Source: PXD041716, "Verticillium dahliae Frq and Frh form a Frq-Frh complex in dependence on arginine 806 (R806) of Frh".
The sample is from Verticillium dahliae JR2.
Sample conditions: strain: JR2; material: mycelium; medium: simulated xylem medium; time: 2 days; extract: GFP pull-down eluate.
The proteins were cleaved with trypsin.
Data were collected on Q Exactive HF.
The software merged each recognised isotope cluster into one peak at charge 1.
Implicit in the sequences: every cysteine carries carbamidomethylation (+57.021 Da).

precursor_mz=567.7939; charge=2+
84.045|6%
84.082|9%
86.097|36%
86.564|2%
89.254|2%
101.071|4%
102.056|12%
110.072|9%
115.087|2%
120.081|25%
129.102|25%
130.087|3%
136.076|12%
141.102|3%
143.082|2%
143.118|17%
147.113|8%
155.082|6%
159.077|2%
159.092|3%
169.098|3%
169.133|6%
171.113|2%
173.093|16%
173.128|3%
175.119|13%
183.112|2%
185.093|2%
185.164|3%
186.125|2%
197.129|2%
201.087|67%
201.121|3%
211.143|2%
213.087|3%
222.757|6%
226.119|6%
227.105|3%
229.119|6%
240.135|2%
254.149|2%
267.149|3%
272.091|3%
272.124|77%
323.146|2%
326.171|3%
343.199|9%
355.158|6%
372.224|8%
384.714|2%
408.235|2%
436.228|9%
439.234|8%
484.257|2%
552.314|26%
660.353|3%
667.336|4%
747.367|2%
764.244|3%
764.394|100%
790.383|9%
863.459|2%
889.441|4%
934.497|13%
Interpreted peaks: 175.119 -> y1 +R, 439.234 -> y3 +YT, 552.314 -> y4 +L, 667.336 -> y5 +D, 764.394 -> y6 +P, 863.459 -> y7 +V, 934.497 -> y8 +A, 201.087 -> b2 +AE, 272.124 -> b3 +A, 747.367 -> y6-NH3, 173.093 -> a2, 143.118 -> internal AV-CO, 169.133 -> internal VP-CO, 171.113 -> internal AV, 185.093 -> internal PD-CO, 197.129 -> internal VP, 213.087 -> internal PD, 229.119 -> internal DL, 326.171 -> internal PDL, 84.045 -> immonium E-H2O, 86.097 -> immonium L/I, 102.056 -> immonium E, 136.076 -> immonium Y
Candidate peptides: {"AEAVPDLYTR": "99%"}
Elemental formula: C50H79N13O17; Calculated monoisotopic mass: 1133.5717 Da; Error: +1.4 ppm; Share of listed intensity explained: 68%; Bond coverage: 7 of 9; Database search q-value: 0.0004; Order not fixed by the main ion series: A1-E2, Y8-T9